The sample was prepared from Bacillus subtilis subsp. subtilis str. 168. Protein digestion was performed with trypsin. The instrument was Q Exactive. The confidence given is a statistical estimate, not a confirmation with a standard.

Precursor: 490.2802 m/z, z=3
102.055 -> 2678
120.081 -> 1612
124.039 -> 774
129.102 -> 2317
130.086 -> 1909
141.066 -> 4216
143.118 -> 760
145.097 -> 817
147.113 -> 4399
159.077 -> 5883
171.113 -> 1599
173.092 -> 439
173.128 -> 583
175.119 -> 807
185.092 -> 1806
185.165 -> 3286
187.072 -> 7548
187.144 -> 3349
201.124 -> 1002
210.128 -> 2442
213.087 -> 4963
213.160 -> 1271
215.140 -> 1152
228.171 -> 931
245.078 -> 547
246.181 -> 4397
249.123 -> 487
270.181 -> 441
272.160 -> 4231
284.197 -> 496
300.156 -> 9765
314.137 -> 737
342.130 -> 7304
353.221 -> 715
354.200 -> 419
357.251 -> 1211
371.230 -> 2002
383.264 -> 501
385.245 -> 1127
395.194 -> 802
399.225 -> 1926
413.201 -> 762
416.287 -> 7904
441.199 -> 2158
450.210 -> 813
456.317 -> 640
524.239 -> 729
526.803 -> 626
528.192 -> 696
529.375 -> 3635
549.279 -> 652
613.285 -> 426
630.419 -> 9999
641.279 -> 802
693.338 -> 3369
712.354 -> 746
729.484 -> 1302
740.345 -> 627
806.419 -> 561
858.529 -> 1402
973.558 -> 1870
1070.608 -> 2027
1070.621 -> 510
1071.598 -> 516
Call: GELVPDEVTIGIVK (0.99)
Modified residues: none
Formula: C66H113N15O22
Calculated monoisotopic mass: 1467.8185 Da
Bonds covered: 11 of 13
Source protein: Adenylate kinase (adk, P16304)
Organism: Bacillus subtilis
Precursor neutral mass: 1467.819 Da
Residues the ladder does not order: G1-E2, G11-I12
Labelled peaks: y6 630.419 | b3 300.156 | y4 416.287 | b2 187.072 | int. PDE 342.130 | a2 159.077 | int. PD 213.087 | y1 147.113 | y2 246.181 | a3 272.160 | y5 529.375 | int. TI-CO 187.144 | int. LV-CO 185.165 | Imm-E 102.055 | y1-H2O 129.102 | int. VPDE 441.199 | y10 1070.608 | a4 371.230 | b4 399.225 | y1-NH3 130.086 | y9 973.558 | int. PD-CO 185.092 | int. IG 171.113 | y8 858.529 | y7 729.484 | int. LV 213.160 | int. TI 215.140 | int. TIGI 385.245 | int. VT 201.124 | y2-H2O 228.171 | int. IG-CO 143.118 | a7 712.354 | b7 740.345 | y10-H2O²⁺ 526.803 | int. VT-CO 173.128 | int. DE 245.078 | int. IGIV 383.264 | int. IGI 284.197 | int. GIV 270.181